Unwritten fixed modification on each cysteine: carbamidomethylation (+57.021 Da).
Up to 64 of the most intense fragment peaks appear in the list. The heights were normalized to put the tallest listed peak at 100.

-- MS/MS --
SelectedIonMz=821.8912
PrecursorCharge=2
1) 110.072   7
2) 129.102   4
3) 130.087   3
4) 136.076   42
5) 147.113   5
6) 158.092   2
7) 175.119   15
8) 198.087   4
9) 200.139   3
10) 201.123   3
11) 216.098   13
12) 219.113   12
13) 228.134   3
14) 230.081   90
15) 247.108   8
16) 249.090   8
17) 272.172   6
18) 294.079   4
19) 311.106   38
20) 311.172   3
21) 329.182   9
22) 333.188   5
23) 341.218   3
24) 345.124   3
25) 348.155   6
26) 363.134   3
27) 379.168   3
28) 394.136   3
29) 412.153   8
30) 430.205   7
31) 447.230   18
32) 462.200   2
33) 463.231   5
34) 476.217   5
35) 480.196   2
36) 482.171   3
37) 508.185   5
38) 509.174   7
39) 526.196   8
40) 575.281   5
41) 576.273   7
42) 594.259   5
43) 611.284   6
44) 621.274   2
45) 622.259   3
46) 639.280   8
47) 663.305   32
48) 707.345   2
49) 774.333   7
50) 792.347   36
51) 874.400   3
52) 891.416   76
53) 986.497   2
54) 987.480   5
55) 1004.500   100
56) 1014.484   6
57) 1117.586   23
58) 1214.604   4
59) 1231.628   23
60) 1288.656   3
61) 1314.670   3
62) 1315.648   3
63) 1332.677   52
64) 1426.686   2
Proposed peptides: {"YM(ox)TNIIVESENGTR": 0.99}
Mods: oxidation on M2; Molecular formula: C68H111N19O26S; Theoretical neutral mass: 1641.7668 Da; Mass error: +0.6 ppm; Bond coverage: 11 of 13; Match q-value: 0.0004; Neutral mass: 1641.768 Da
Fragment annotation: imm(Y) 136.08; y1-NH3 158.09; y1 175.12; internal-TN-H2O 198.09; internal-NI-CO 200.14; internal-TN 216.10; internal-NI 228.13; b2-CH4SO 247.11; internal-M(ox)T 249.09; b2 311.11; internal-TNI-H2O 311.17; internal-TNI 329.18; y3 333.19; internal-NII 341.22; internal-M(ox)TN-H2O 345.12; b3-CH4SO 348.16; internal-M(ox)TN 363.13; b3 412.15; y4-NH3 430.21; y4 447.23; b4-CH4SO 462.20; internal-M(ox)TNI 476.22; b4-H2O 508.19; b4-NH3 509.17; b4 526.20; b5-CH4SO 575.28; y5 576.27; a5 611.28; b5-H2O 621.27; b5-NH3 622.26; b5 639.28; y6 663.31; y7-H2O 774.33; y7 792.35; y8 891.42; y9-H2O 986.50; y9-NH3 987.48; y9 1004.50; y10 1117.59; y11-NH3 1214.60; y11 1231.63; y12-H2O 1314.67; y12-NH3 1315.65; y12 1332.68

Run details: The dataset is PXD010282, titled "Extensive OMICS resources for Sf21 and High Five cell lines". The study covers Spodoptera frugiperda and Trichoplusia ni. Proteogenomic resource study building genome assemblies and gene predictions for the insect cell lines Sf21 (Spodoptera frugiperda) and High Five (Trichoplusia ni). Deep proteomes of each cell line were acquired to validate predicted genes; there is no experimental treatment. Cleaved with trypsin. Charge deconvolution was applied to those fragments whose charge was readable.